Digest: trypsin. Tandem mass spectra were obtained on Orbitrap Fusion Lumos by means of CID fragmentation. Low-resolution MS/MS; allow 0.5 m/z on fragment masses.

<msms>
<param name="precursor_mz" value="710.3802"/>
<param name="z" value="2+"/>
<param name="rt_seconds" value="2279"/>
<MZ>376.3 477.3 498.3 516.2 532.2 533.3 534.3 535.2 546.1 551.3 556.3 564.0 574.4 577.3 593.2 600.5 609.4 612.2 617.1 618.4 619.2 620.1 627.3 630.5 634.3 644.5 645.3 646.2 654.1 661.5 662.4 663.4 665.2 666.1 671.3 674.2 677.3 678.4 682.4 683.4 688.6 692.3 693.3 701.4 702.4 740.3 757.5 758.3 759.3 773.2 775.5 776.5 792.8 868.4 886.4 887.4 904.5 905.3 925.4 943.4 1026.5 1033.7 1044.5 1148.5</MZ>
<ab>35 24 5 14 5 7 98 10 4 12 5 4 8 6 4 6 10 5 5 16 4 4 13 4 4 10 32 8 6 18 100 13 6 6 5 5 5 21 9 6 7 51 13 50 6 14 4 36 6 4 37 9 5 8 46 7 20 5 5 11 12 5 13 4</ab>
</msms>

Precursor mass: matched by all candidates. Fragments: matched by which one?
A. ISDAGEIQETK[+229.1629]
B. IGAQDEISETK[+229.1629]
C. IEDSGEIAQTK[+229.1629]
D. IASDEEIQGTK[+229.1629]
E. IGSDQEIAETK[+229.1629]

D
The number of matched b and y ions is 6 for A, 6 for B, 6 for C, 17 for D and 7 for E.

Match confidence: 0.99
Explained peaks: 376.3 is y1; 477.3 is y2; 498.3 is b5-H2O; 516.2 is b5; 534.3 is y3; 535.2 is y3 iso1; 609.4 is y9-H2O^2; 618.4 is y9^2; 627.3 is b6-H2O; 645.3 is b6; 646.2 is b6 iso1; 662.4 is y4; 663.4 is y4 iso1; 701.4 is precursor-H2O^2; 740.3 is b7-H2O; 757.5 is y5-H2O; 758.3 is b7; 759.3 is b7 iso1; 775.5 is y5; 776.5 is y5 iso1; 868.4 is b8-H2O; 886.4 is b8; 904.5 is y6; 905.3 is y6 iso1; 925.4 is b9-H2O; 943.4 is b9; 1026.5 is b10-H2O; 1044.5 is b10; 1148.5 is y8